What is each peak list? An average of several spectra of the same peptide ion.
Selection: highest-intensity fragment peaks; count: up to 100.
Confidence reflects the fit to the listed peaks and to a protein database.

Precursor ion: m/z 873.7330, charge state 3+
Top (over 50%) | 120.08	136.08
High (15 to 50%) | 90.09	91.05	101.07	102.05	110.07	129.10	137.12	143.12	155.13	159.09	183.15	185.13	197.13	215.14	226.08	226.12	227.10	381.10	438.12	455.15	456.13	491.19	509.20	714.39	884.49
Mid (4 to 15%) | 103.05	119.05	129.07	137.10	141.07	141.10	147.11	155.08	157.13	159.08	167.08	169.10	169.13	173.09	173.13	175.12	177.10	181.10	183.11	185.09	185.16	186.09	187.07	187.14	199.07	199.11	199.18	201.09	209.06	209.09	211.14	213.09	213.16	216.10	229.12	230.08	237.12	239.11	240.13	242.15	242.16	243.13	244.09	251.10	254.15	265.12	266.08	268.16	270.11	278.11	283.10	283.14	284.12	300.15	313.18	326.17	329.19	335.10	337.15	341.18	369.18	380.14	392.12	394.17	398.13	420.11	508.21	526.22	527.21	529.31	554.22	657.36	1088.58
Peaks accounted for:
  199.11 y2-H2O
  226.08 b2-NH3
  283.10 b3-NH3
  398.13 b4-NH3
  455.15 b5-NH3
  554.22 b6-NH3
  101.07 a1
  102.05 imm. E
  120.08 imm. F
  136.08 imm. Y
What it could be:
- QNGDGVGGSITYDYEGFGIGGAISSSK(-nh3) (confidence 60%)

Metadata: The sample derives from Escherichia coli. Peptides were fragmented with HCD.